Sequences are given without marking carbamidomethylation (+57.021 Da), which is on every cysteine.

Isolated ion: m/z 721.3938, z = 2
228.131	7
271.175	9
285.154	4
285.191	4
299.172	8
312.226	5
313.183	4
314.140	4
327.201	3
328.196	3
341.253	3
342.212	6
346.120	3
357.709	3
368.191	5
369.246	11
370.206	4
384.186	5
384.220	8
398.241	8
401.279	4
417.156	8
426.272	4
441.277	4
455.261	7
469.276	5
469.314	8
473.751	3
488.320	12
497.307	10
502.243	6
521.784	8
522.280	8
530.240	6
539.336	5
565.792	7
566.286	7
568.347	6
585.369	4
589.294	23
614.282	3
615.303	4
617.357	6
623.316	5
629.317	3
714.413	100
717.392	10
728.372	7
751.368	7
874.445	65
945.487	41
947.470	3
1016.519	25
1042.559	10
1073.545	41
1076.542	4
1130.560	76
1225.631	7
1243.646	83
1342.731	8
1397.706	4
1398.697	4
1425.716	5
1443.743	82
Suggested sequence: VVIGGAACPESIIR [99%]
Chemical formula: C62H108N18O19S | Source protein: 3-methylmercaptopropionyl-CoA ligase (CCNA_00970, A0A0H3C895) | Location: 307-320
Fragment assignments: 714.413 [y6+], 1243.646 [y12+], 1130.560 [y11+], 874.445 [y7+], 1073.545 [y10+], 945.487 [y8+], 1016.519 [y9+], 488.320 [y4+], 369.246 [b4+], 497.307 [b6+], 271.175 [y2-NH3+], 299.172 [internal IGGA], 1342.731 [y13+], 469.314 [a6+], 1225.631 [y12-H2O+], 728.372 [b8+], 565.792 [y11++], 568.347 [b7+], 617.357 [y5+], 312.226 [b3+], 426.272 [b5+], 341.253 [a4+], 327.201 [internal VIGG]

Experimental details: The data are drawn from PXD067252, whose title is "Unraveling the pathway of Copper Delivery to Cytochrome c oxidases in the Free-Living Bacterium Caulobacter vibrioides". Sample organism: Caulobacter vibrioides NA1000. The sample: strain: NA1000; material: whole cells. The digestion used trypsin. The mass spectrometer was timsTOF Pro.